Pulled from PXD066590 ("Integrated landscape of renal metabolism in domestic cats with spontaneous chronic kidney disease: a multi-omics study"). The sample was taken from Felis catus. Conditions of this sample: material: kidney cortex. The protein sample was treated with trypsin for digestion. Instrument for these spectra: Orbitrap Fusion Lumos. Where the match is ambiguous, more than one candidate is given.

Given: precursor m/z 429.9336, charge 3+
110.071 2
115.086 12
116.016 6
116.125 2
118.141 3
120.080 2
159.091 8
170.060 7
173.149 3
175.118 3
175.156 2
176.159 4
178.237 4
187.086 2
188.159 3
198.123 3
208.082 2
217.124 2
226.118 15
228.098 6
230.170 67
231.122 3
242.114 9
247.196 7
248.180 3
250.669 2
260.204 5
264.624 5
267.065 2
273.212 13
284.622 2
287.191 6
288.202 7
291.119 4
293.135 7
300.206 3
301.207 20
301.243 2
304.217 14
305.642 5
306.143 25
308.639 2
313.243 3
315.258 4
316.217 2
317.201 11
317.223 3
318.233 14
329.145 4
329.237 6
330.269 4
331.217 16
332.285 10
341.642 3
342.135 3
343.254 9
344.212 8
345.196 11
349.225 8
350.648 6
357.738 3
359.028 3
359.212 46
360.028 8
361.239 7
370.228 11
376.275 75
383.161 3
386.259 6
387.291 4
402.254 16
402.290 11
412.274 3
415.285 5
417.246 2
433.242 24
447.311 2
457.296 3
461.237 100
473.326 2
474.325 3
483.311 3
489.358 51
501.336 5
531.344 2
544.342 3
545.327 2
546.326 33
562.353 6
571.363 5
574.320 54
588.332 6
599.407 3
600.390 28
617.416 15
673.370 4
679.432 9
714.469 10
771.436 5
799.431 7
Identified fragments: PQ-CO internal at 198.123; PQ internal at 226.118; whole tag at 230.170; a1 at 273.212; b1 at 301.207; y4-NH3++ at 349.225; y4++ at 357.738; y1 at 376.275; a2 at 433.242; b2 at 461.237; y2 at 489.358; a3 at 546.326; b3 at 574.320; y3-H2O at 599.407; y3-NH3 at 600.390; y3 at 617.416; y4 at 714.469; a5 at 771.436; b5 at 799.431
Call: [TMT6plex]-AC[Carbamidomethyl]LPQIK[TMT6plex]
Assignment confidence: 99%
Mods: a TMT 6/10/11-plex tag on the N-terminus, carbamidomethylation on C2 and a TMT 6/10/11-plex tag on K7; Molecular formula: C52[13C]8H104N12[15N]2O14S; Calculated mass: 1286.7786 Da; Mass error: +0.3 ppm; Matched intensity: 53%; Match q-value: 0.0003; Taxon: Felis catus; Neutral mass: 1286.779 Da